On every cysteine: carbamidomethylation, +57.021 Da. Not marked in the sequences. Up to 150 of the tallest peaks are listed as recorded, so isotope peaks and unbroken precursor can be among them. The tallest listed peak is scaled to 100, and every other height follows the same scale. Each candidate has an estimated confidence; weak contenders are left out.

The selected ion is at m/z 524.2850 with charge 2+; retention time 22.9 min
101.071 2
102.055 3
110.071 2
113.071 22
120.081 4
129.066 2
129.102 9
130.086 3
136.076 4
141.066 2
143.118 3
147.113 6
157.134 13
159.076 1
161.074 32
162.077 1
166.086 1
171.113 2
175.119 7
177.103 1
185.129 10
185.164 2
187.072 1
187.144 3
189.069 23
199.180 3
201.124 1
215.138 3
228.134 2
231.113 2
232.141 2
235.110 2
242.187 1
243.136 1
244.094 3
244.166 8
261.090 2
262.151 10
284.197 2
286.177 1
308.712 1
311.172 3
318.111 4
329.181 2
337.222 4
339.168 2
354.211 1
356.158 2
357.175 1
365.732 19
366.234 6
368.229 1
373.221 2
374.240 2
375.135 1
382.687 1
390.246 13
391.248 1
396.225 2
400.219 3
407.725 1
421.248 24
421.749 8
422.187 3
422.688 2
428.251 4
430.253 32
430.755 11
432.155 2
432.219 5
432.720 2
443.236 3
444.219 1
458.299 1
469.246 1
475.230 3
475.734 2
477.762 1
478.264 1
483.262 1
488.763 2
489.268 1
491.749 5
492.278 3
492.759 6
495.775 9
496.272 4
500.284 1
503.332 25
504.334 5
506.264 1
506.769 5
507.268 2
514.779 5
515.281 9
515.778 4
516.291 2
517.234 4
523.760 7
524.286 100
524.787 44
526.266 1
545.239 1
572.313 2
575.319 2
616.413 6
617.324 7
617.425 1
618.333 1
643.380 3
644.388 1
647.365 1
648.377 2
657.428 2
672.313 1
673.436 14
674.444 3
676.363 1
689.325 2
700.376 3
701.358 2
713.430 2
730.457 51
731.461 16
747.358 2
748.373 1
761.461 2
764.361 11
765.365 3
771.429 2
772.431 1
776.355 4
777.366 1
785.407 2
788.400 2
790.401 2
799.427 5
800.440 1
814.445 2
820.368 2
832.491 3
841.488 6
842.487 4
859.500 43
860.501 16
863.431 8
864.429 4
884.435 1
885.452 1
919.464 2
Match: GMEGGILKSR (99%)
Calculated monoisotopic mass: 1046.5543 Da | Error: +1.1 ppm | Bond coverage: 9 of 9 | Precursor neutral mass: 1046.555 Da | Order not fixed by the main ion series: none
Assigned peaks:
prec(2+): 524.286
y(7): 730.457
prec(2+)+i: 524.787
y(8): 859.500
y(8)(2+): 430.253
a(2): 161.074
y(4): 503.332
y(8)-18(2+): 421.248
b(2): 189.069
y(7)(2+): 365.732
y(7)+i: 731.461
y(8)+i: 860.501
y(6): 673.436
y(3): 390.246
y(8)(2+)+i: 430.755
y(2): 262.151
y(9)(2+): 495.775
prec-18(2+): 515.281
y(8)-18(2+)+i: 421.749
y(1): 175.119
y(7)(2+)+i: 366.234
y(8)-18: 841.488
y(5): 616.413
y(4)+i: 504.334
y(9)(2+)+i: 496.272
y(8)-18+i: 842.487
prec-18(2+)+i: 515.778
b(3): 318.111
y(6)(2+): 337.222
internal-GI-28: 143.118
y(6)+i: 674.444
internal-EGG: 244.094
imm(E): 102.055
b(5): 432.155
internal-GI: 171.113
internal-GIL: 284.197
y(7)-17: 713.430
y(3)-17: 373.221
internal-GGI: 228.134
internal-ME: 261.090
internal-EG-28: 159.076
y(5)(2+): 308.712
internal-LK: 242.187
y(3)+i: 391.248
internal-EG: 187.072
b(4): 375.135
internal-EGGI: 357.175
b(6): 545.239
a(2)+i: 162.077

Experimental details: The sample: run type: standard. The fragmentation method was HCD. The peptides are synthetic standards.